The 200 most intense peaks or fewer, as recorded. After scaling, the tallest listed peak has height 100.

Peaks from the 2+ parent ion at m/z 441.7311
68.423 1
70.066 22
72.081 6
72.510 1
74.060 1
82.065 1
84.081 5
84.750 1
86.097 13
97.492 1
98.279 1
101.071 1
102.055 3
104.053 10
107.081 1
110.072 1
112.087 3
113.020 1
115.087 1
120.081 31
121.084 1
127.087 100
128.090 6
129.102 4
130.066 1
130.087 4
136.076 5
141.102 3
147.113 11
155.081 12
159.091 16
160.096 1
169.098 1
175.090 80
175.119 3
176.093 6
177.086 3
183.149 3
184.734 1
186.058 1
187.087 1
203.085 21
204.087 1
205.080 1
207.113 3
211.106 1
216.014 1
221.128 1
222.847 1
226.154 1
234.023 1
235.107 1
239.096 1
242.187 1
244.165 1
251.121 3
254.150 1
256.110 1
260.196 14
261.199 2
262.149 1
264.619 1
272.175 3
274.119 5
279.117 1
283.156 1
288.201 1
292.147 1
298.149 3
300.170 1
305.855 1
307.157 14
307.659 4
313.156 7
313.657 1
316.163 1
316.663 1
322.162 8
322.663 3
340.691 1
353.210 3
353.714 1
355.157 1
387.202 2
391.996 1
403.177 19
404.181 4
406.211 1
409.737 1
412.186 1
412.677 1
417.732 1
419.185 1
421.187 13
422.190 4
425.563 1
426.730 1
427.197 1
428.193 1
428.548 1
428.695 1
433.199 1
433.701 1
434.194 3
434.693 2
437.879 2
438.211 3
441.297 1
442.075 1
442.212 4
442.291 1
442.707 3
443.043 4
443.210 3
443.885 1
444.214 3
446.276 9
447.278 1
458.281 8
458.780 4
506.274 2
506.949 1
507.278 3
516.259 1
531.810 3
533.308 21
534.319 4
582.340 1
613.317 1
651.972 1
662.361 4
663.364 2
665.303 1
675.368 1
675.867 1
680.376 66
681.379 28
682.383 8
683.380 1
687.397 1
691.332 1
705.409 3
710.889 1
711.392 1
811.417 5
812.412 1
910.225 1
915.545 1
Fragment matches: {"147.11": "y1 +K", "260.20": "y2 +L", "446.28": "y3 +W", "533.31": "y4 +S", "680.38": "y5 +F", "340.69": "y5^2+", "811.42": "y6 +M", "406.21": "y6^2+", "203.09": "b2 +AM", "129.10": "y1-H2O", "130.09": "y1-NH3", "242.19": "y2-H2O", "662.36": "y5-H2O", "175.09": "a2", "322.16": "a3", "207.11": "internal-FS-CO", "235.11": "internal-FS", "251.12": "internal-MF-CO", "256.11": "internal-SW-H2O", "272.18": "internal-WL-CO", "274.12": "internal-SW", "279.12": "internal-MF", "300.17": "internal-WL", "387.20": "internal-SWL", "403.18": "internal-FSW-H2O", "421.19": "internal-FSW", "84.08": "imm K-NH3", "86.10": "imm L/I", "104.05": "imm M", "120.08": "imm F", "159.09": "imm W", "121.08": "imm F iso1", "160.10": "imm W iso1", "176.09": "a2 iso1", "204.09": "b2 iso1", "261.20": "y2 iso1", "404.18": "internal-FSW-H2O iso1", "422.19": "internal-FSW iso1", "447.28": "y3 iso1", "663.36": "y5-H2O iso1", "681.38": "y5 iso1", "682.38": "y5 iso2"}
Peptide call: AMFSWLK
Estimated probability: 99%
Alternatives: none found
PTMs: none
Elemental formula: C43H63N9O9S
Theoretical neutral mass: 881.4469 Da
Mass error: +0.8 ppm
Cleavages seen: 6 of 6
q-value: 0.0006
From protein: Ketol-acid reductoisomerase (NADP(+)) (ilvC, P29107)
Location: 323-329
Order not shown by the fragments: none

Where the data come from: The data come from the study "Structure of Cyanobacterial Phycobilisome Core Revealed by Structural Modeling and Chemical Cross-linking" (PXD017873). The sample was obtained from Synechocystis sp. PCC 6803 substr. GT-S. Recorded for this sample: treatment: BS3 chemical cross-linking. Enzymatic digestion was performed using trypsin. The experiment used Q Exactive HF as its mass spectrometer.